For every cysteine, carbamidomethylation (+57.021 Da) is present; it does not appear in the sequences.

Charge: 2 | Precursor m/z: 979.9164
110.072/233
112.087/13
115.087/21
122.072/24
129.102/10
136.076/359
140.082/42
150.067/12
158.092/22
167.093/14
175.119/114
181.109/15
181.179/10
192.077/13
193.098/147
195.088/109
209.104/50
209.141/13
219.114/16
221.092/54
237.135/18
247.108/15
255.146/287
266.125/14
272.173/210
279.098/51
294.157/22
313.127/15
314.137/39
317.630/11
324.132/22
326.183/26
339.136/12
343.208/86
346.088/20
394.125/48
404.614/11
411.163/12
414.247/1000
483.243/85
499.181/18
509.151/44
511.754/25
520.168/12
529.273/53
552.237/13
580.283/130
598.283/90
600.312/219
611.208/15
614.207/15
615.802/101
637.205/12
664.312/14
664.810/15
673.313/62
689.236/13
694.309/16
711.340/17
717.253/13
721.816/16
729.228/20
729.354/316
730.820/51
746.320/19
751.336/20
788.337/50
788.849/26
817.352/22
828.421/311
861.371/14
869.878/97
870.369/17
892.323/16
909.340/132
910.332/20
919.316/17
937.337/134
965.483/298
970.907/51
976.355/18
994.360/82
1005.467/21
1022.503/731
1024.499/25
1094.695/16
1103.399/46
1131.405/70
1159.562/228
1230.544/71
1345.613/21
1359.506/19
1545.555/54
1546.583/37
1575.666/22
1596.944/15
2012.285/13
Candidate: GYYDDDAHGHVEADAAPR
Confidence: 99%
Competing matches: -
Precursor mass error: -0.4 ppm | Cleavages seen: 16 of 17 | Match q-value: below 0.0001 | Order not fixed by the main ion series: G1-Y2
Peak assignments: y1 (175.119), y2 (272.173), y3 (343.208), y4 (414.247), y5 (529.273), y6 (600.312), y7 (729.354), y8 (828.421), y9 (965.483), y9^2 (483.243), y10 (1022.503), y10^2 (511.754), y11 (1159.562), y11^2 (580.283), y12^2 (615.802), y13 (1345.613), y13^2 (673.313), y14^2 (730.820), y15 (1575.666), y15^2 (788.337), y16^2 (869.878), b2 (221.092), b4 (499.181), b5 (614.207), b6 (729.228), b8 (937.337), b9 (994.360), b10 (1131.405), b12 (1359.506), y1-NH3 (158.092), y2-NH3 (255.146), y3-NH3 (326.183), y7-H2O (711.340), y10-NH3 (1005.467), y13-H2O^2 (664.312), y13-NH3^2 (664.810), y14-H2O^2 (721.816), y16-NH3^2 (861.371), b8-H2O (919.316), b9-H2O (976.355), a2 (193.098), a8 (909.340), parent-H2O^2 (970.907), int HG-CO (167.093), int AH-CO (181.109), int HG (195.088), int AH (209.104), int HV-CO (209.141), int HV (237.135), int AHG (266.125), int YD (279.098), int GHV (294.157), int DAH (324.132), int DDD (346.088), int YDD (394.125), int YDDD (509.151), imm(H) (110.072), imm(R-NH3) (112.087), imm(Y) (136.076)

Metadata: In terms of species, the sample is from Neurospora crassa. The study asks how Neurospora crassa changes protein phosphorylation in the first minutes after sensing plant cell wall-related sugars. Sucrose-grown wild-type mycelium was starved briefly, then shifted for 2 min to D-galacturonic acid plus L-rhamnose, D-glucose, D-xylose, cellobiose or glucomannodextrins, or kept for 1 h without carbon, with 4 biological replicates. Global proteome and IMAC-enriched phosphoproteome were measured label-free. Sample details: strain: FGSC 2489; genotype: wild type; medium: Vogel's salts, pre-grown on 2% sucrose; treatment: cellobiose; dose: 0.5%; time: 2 minute. Proteolysis was carried out with trypsin. Instrument | Q Exactive.